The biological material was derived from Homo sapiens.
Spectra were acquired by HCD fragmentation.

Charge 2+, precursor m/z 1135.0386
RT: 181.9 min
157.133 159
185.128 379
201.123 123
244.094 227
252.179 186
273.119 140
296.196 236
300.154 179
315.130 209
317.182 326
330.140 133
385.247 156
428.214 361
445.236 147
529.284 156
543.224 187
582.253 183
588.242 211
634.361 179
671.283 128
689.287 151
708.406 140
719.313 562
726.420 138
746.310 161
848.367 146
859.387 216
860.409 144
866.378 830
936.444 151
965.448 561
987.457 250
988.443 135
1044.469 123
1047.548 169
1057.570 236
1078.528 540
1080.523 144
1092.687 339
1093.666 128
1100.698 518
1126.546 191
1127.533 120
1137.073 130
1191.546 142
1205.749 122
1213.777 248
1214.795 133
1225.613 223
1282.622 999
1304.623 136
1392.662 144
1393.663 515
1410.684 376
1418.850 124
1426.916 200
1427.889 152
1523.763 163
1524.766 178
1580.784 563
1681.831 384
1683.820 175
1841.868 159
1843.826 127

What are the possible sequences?
LADQC(cam)TGLQGFLVFHSFGGGTG
Confidence: very strong, 99%

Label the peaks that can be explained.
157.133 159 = a2
185.128 379 = b2
201.123 123 = none
244.094 227 = internal DQ
252.179 186 = none
273.119 140 = y4-H2O
296.196 236 = none
300.154 179 = b3
315.130 209 = internal ADQ
317.182 326 = none
330.140 133 = y5-H2O
385.247 156 = none
428.214 361 = b4
445.236 147 = none
529.284 156 = none
543.224 187 = none
582.253 183 = y7
588.242 211 = b5
634.361 179 = none
671.283 128 = b6-H2O
689.287 151 = b6
708.406 140 = none
719.313 562 = y8
726.420 138 = none
746.310 161 = b7
848.367 146 = y9-H2O
859.387 216 = b8
860.409 144 = none
866.378 830 = y9
936.444 151 = none
965.448 561 = y10
987.457 250 = b9
988.443 135 = none
1044.469 123 = b10
1047.548 169 = none
1057.570 236 = none
1078.528 540 = y11
1080.523 144 = none
1092.687 339 = none
1093.666 128 = none
1100.698 518 = none
1126.546 191 = p-NH3^2
1127.533 120 = none
1137.073 130 = none
1191.546 142 = b11
1205.749 122 = none
1213.777 248 = none
1214.795 133 = none
1225.613 223 = y12
1282.622 999 = y13
1304.623 136 = b12
1392.662 144 = y14-H2O
1393.663 515 = y14-NH3
1410.684 376 = y14
1418.850 124 = none
1426.916 200 = none
1427.889 152 = none
1523.763 163 = y15
1524.766 178 = y15+i
1580.784 563 = y16
1681.831 384 = y17
1683.820 175 = none
1841.868 159 = y18
1843.826 127 = none